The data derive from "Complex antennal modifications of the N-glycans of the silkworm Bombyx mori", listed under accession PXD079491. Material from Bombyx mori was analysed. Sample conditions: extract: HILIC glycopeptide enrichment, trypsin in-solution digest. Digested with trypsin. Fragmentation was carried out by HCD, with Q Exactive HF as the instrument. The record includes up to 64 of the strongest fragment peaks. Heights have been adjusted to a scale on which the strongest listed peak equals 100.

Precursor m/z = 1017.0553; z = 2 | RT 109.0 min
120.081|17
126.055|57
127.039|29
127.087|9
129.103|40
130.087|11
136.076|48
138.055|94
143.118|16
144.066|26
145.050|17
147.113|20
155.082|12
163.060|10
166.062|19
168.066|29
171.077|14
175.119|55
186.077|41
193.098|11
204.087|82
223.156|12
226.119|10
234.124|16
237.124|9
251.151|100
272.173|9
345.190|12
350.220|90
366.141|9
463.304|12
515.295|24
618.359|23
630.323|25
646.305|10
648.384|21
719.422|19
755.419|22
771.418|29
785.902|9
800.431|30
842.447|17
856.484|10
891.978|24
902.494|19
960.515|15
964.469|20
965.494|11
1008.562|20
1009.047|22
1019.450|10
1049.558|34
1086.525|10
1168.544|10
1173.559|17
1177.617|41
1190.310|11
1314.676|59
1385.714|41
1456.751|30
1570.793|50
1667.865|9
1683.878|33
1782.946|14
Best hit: LHVINAAHQFFHGSTVVR 0.99
Modifications: none | Chemical formula: C93H141N29O23 | Backbone bonds with an ion: 13 of 17 | From protein: GMP synthase (glutamine-hydrolyzing) (A0A8R1WHW2) | Residues: 291-308 | Precursor neutral mass: 2032.096 Da | Order taken from the database: G13-V17
Fragment assignments: imm(F) = 120.081, y1+ = 175.119, a2+ = 223.156, b2+ = 251.151, b3+ = 350.220, b4+ = 463.304, y6+ = 618.359, b6+ = 648.384, b7+ = 719.422, y7+ = 755.419, y14++ = 785.902, y15++ = 842.447, b8+ = 856.484, y16++ = 891.978, y8+ = 902.494, y17++ = 960.515, y9+ = 1049.558, y10+ = 1177.617, y11+ = 1314.676, y12+ = 1385.714, y13+ = 1456.751, y14+ = 1570.793, y15+ = 1683.878, y16+ = 1782.946